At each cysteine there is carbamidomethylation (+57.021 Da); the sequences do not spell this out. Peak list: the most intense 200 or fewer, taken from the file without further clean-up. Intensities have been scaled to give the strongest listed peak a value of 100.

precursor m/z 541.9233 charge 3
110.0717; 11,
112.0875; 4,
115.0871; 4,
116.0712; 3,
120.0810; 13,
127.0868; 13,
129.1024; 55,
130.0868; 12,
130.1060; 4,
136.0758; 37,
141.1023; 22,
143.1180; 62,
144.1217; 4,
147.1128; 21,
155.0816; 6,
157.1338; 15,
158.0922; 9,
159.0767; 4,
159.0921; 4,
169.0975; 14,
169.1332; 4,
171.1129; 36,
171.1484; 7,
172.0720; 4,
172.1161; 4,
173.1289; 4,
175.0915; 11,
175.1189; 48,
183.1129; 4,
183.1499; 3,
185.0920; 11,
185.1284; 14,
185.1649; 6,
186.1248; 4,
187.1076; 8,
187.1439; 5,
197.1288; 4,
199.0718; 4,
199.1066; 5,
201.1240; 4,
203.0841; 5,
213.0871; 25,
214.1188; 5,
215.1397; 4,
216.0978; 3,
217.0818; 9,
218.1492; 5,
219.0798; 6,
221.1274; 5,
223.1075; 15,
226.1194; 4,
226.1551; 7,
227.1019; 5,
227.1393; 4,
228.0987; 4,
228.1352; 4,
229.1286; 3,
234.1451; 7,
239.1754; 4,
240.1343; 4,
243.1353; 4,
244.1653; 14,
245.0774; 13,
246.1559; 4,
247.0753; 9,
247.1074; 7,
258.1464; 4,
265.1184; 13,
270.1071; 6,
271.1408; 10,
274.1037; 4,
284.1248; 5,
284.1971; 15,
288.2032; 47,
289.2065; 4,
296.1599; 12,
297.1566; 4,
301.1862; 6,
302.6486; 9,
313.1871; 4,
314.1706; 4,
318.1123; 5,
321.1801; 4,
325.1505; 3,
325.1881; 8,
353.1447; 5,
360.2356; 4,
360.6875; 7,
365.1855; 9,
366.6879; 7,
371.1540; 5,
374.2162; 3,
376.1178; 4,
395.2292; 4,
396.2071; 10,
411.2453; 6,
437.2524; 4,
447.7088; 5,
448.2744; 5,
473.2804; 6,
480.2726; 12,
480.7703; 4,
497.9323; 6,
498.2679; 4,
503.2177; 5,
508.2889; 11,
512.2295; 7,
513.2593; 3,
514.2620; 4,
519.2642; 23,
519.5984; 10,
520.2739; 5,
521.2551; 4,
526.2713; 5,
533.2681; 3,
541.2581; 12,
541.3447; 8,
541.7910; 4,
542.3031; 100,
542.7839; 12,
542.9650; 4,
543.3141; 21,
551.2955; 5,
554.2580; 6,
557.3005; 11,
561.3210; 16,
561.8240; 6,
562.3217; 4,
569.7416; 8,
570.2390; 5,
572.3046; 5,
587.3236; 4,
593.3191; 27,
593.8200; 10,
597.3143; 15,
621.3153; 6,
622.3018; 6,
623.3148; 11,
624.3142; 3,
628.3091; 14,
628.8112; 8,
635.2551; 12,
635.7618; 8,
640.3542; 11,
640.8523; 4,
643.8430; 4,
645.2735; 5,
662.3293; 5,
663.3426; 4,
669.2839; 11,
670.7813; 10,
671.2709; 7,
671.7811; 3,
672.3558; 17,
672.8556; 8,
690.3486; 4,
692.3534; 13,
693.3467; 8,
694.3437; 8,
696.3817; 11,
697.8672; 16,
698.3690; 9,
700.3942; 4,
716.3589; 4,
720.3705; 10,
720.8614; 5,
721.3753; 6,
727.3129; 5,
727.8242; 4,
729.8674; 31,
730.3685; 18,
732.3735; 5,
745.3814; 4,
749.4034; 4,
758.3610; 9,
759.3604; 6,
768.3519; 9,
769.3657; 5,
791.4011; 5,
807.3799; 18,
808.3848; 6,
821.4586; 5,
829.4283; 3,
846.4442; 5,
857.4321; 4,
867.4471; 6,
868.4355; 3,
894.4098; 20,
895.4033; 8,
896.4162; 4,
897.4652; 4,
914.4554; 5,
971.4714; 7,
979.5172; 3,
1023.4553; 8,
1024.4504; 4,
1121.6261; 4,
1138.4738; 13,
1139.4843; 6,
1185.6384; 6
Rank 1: GILAMDESN(+0.98)ATCGKR (98%)
Mass error: +5.4 ppm
Intensity explained: 20%
Bonds covered: 12 of 14
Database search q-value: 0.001
Protein match: Fructose-bisphosphate aldolase (LOC100836194, I1IN47)
Order not fixed by the main ion series: G1-I2, G13-K14
Peak annotations: y1 = 175.1189, y3 = 360.2356, y4 = 520.2739, y5 = 621.3153, y6 = 692.3534, y7 = 807.3799, y8 = 894.4098, y8 2+ = 447.7088, y9 = 1023.4553, y9 2+ = 512.2295, y10 = 1138.4738, y10 2+ = 569.7416, y11 2+ = 635.2551, y12 2+ = 670.7813, b2 = 171.1129, b3 = 284.1971, y1-NH3 = 158.0922, y5-NH3 2+ = 302.6486, y9-H2O 2+ = 503.2177, a2 = 143.1180, internal SN(+0.98)A = 274.1037, internal AMD = 318.1123, internal MDE = 376.1178, imm R-NH3 = 112.0875, a2 M+1 = 144.1217, b2 M+1 = 172.1161, y10 2+ M+1 = 570.2390, y11 2+ M+1 = 635.7618, y7 M+1 = 808.3848, y9 M+1 = 1024.4504, y10 M+1 = 1139.4843

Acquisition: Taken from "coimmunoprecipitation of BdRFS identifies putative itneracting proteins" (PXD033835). Taxon: Brachypodium distachyon. The sample: material: leaf; health: healthy; extract: co-immunoprecipitation eluate, in-gel trypsin digest. Enzymatic digestion was performed using trypsin. Which instrument and fragmentation? Q Exactive HF and HCD.